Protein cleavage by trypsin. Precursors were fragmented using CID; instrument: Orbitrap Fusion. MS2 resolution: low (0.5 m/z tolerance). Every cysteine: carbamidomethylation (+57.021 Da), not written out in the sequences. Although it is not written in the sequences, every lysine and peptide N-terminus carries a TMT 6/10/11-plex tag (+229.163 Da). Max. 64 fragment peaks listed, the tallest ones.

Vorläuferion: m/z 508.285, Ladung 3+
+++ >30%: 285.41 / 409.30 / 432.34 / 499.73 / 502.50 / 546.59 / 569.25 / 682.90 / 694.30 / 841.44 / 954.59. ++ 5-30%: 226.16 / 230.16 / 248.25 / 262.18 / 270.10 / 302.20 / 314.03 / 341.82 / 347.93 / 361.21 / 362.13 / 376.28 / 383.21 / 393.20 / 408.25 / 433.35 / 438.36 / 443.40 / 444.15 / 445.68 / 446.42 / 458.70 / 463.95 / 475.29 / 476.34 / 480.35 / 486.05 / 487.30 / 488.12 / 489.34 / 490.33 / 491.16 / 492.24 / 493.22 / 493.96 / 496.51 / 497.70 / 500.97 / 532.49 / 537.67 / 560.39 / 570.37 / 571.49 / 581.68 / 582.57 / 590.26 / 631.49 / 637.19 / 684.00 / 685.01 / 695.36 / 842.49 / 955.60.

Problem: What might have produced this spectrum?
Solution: YLMGFLHAVSR - very high

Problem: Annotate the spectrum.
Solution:
m/z 432.34: y4
m/z 569.25: y5
m/z 285.41: y5(2+)
m/z 546.59: b7(2+)
m/z 954.59: b6
m/z 841.44: b5
m/z 502.50: parent-18(3+)
m/z 694.30: b4
m/z 361.21: y3
m/z 570.37: y5 13C
m/z 955.60: b6 13C
m/z 842.49: b5 13C
m/z 581.68: b8(2+)
m/z 433.35: y4 13C
m/z 341.82: y6(2+)
m/z 393.20: b1
m/z 631.49: b9(2+)
m/z 695.36: b4 13C
m/z 637.19: b3
m/z 262.18: y2
m/z 444.15: y8(2+)
m/z 362.13: y3 13C
m/z 347.93: b4(2+)

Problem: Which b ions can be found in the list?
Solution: b1, b3, b4, b5, b6, b7, b8 and b9.

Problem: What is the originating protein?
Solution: Rho GTPase-activating protein 8 (ARHGAP8, P85298), residues 351 to 361.

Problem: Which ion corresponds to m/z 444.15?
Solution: The peak at m/z 444.15 belongs to y8(2+), i.e. the last 8 residues (GFLHAVSR), charge 2+.

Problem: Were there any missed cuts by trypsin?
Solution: Missed sites: 0.